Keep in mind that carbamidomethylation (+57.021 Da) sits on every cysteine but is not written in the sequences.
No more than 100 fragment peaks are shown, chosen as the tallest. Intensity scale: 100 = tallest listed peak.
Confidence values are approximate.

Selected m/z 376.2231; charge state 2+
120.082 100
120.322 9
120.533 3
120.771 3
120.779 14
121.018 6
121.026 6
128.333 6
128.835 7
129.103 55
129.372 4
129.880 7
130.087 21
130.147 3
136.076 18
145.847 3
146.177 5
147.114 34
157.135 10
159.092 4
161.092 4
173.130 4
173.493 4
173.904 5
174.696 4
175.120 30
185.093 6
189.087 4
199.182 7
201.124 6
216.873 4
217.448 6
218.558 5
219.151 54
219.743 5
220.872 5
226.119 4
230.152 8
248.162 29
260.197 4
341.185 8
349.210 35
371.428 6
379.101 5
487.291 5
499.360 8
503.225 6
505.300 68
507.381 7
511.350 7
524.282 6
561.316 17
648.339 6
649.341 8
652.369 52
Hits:
- VFGVTTK (confidence 98%)
Modified residues: none
Formula: C35H58N8O10
Matched intensity: 62%
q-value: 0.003
Ion assignments: immonium F at 120.08; y1-H2O at 129.10; y1-NH3 at 130.09; y1 at 147.11; int VT-CO at 173.13; int VT at 201.12; a2 at 219.15; y2-H2O at 230.15; y2 at 248.16; y3 at 349.21; y5-H2O at 487.29; y5 at 505.30; y6 at 652.37

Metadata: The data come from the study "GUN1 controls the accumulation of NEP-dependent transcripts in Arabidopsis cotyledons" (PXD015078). Taxonomy: Arabidopsis thaliana. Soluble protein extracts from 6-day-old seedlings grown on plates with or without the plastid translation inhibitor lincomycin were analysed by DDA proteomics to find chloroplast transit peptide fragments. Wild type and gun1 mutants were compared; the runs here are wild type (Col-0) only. Conditions of this sample: strain: Col-0; genotype: wild type; material: seedlings (cotyledons); treatment: lincomycin; time: 6 days after sowing; extract: soluble protein fraction. Protein digestion was performed with trypsin. The spectra were recorded on Q Exactive.